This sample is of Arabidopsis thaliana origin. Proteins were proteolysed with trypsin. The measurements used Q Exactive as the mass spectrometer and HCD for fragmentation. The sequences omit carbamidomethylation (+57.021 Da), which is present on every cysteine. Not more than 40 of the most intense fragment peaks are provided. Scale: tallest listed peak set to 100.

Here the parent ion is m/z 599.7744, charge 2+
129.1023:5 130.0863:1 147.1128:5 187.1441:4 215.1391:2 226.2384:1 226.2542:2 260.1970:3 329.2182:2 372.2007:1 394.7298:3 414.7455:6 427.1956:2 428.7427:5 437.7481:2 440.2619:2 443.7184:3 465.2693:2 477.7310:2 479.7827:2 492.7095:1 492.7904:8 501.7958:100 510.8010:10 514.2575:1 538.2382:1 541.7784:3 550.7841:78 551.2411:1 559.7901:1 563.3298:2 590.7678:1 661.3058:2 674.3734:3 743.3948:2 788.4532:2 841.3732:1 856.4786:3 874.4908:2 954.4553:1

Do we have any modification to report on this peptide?
Yes. To be listed: phosphorylation on S3 and phosphorylation on S7.

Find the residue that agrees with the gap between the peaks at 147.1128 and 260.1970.
The difference is 113.0842, which corresponds to leucine or isoleucine (L/I), residue mass 113.0841.

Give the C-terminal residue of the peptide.
It is lysine (K).

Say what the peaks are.
147.11 y1 +K | 260.20 y2 +I | 427.20 y3 +S[+79.9663] | 661.31 y5 +PH | 492.71 y7++ +S[+79.9663]R | 215.14 b2 +TL | 538.24 b4 +S[+79.9663]R | 129.10 y1-H2O | 130.09 y1-NH3 | 329.22 y3-H3PO4 | 563.33 y5-H3PO4 | 443.72 y7-H3PO4++ | 440.26 b4-H3PO4 | 674.37 b6-H3PO4 | 841.37 b7-H3PO4 | 954.46 b8-H3PO4 | 477.73 b8-H3PO4++ | 187.14 a2 | 550.78 precursor-H3PO4++ | 590.77 precursor-H2O++

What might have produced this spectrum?
  TLS[+79.9663]RPHS[+79.9663]IK | 0.99

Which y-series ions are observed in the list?
y1, y2, y3, y5 and y7.

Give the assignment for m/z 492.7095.
At m/z 492.7095: y7++, corresponding to the last 7 residues (SRPHSIK), charge 2+.